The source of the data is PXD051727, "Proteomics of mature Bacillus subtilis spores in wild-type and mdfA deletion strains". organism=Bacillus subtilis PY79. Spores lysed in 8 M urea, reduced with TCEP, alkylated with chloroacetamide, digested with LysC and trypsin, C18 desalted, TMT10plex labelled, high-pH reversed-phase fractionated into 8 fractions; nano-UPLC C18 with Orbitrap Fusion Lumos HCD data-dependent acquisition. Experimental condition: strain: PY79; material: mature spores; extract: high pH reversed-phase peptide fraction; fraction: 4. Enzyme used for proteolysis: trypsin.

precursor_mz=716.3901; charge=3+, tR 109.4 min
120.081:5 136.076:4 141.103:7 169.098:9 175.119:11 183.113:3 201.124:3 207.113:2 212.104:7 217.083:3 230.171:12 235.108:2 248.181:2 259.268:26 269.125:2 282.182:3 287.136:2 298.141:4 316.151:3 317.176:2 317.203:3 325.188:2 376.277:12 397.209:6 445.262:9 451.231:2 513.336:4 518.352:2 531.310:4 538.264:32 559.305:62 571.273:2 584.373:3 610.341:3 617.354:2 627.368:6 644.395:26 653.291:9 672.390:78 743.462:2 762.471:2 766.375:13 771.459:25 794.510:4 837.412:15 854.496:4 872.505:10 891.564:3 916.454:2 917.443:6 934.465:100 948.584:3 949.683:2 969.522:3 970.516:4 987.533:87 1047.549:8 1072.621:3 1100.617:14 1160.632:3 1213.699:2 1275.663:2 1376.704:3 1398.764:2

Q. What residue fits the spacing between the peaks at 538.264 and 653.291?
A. The residue mass of aspartate (D) is 115.027, which matches the gap of 115.027.

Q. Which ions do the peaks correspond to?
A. [(175.119, "y_1"), (451.231, "y_3"), (538.264, "y_4"), (653.291, "y_5"), (766.375, "y_6"), (837.412, "y_7"), (934.465, "y_8"), (1047.549, "y_9"), (1160.632, "y_10"), (1275.663, "y_11"), (1376.704, "y_12"), (317.203, "b_1"), (445.262, "b_2"), (559.305, "b_3"), (672.390, "b_4"), (771.459, "b_5"), (872.505, "b_6"), (987.533, "b_7"), (1100.617, "b_8"), (1213.699, "b_9"), (287.136, "y_2-NH3"), (916.454, "y_8-H2O"), (917.443, "y_8-NH3"), (854.496, "b_6-H2O"), (969.522, "b_7-H2O"), (970.516, "b_7-NH3"), (531.310, "a_3"), (644.395, "a_4"), (743.462, "a_5"), (1072.621, "a_8"), (141.103, "PA-CO internal"), (169.098, "PA internal"), (183.113, "VT-H2O internal"), (201.124, "VT internal"), (207.113, "SF-CO internal"), (217.083, "TD internal"), (235.108, "SF internal"), (282.182, "LPA internal"), (298.141, "VTD-H2O internal"), (316.151, "VTD internal"), (397.209, "PALD internal"), (120.081, "F immonium"), (230.171, "tag ion")]

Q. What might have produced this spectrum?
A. [TMT6plex]-SQNIVTDLLPALDSFER
Chance of being right: 99%

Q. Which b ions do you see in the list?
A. b1, b2, b3, b4, b5, b6, b7, b8 and b9.